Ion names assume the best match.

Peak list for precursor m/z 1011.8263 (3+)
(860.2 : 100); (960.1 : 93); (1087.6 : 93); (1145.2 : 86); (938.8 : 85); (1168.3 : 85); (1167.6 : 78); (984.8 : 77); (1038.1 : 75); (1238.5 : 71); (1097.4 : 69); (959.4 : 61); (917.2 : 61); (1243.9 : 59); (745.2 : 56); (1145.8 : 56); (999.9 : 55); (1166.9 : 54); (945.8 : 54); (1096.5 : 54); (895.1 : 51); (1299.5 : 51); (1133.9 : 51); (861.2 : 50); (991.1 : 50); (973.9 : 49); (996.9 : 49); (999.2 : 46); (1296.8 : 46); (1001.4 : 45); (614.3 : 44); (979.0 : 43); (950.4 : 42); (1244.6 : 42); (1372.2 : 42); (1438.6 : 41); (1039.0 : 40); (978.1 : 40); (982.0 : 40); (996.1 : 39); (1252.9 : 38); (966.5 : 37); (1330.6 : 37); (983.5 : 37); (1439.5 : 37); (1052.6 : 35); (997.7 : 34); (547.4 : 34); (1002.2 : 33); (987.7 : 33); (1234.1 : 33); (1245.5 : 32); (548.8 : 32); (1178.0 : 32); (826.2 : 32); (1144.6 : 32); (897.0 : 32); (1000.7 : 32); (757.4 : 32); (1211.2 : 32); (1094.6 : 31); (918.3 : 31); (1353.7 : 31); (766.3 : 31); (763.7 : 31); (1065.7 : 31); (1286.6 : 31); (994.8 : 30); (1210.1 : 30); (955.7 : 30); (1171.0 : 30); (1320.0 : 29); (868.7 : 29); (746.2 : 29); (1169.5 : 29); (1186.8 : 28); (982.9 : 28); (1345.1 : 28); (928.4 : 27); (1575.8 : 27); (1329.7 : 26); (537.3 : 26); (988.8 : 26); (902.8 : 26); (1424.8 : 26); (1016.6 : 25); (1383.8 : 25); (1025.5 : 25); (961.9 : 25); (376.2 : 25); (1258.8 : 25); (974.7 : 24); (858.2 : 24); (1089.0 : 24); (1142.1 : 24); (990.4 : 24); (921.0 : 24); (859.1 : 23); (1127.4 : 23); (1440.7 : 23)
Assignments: 745.2: y7, 860.2: y8, 959.4: y9, 1096.5: y10, 1167.6: y11, 895.1: y16++, 945.8: y17++, 1243.9: y23++, 757.4: b5, 917.2: b6, 1016.6: b7, 537.3: b8++, 1144.6: b9, 1575.8: b13, 868.7: b14++, 1038.1: b17++, 1087.6: b18++, 1145.2: b19++, 746.2: y7 iso1, 861.2: y8 iso1, 918.3: b6 iso1
Candidates: {"(+229.16)-VSMPIC(+57.02)VGATAMQC(+57.02)MAHVDGELATVR": "99%"}
Mods: a TMT 6/10/11-plex tag on the N-terminus, carbamidomethylation on C6 and carbamidomethylation on C14
Formula: C123[13C]4H214N35[15N]O39S5
Monoisotopic mass: 3032.4577 Da
Precursor error: -0.2 ppm
Intensity explained: 27%
Cleavages seen: 14 of 25
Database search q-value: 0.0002
Organism: Mus musculus
Measured neutral mass: 3032.457 Da
Residues whose order the peaks leave open: V1-M3, P4-I5, A11-Q13, G20-R26

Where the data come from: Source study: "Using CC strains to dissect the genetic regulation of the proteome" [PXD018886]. Sample from Mus musculus. Sample conditions: material: liver; strain: Collaborative Cross inbred strains (mixed); mixed: 10 Collaborative Cross mice of both sexes plus pooled reference channel. Peptides were generated by digestion with trypsin. The mass spectrometer used was Orbitrap Fusion Lumos, with CID as the fragmentation method. Fragments were measured at unit resolution, so match them within 0.5 m/z.